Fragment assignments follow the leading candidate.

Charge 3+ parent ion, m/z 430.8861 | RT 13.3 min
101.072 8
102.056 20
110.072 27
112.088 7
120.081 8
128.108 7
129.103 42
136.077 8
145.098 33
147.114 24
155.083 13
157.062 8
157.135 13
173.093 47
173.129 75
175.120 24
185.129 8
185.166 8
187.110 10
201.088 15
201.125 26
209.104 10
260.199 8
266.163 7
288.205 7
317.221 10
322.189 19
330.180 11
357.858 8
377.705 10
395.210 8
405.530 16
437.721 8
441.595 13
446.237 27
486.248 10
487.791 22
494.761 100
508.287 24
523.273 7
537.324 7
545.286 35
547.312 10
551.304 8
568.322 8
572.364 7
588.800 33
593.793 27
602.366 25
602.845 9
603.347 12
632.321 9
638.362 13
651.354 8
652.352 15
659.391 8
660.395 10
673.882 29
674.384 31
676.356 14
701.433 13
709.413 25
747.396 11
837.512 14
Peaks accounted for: 102.056 immonium E, 110.072 immonium H, 112.088 immonium R-NH3, 120.081 immonium F, 175.120 y(1), 322.189 y(2), 330.180 y(7)+++, 377.705 y(5)++, 437.721 y(6)-NH3++, 446.237 y(6)++, 486.248 y(7)-NH3++, 494.761 y(7)++, 545.286 y(8)++, 588.800 y(9)++
Best candidate: NSTPHFREFR [99%]
Cleavages seen: 7 of 9 | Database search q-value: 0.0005 | Order not shown by the fragments: F6-E8

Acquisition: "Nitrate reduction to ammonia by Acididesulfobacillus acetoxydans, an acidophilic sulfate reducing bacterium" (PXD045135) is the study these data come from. Taxonomy: Acididesulfobacillus acetoxydans. Proteolysis was carried out with trypsin. For these measurements the instrument was Orbitrap Exploris 480 and fragmentation was done by HCD.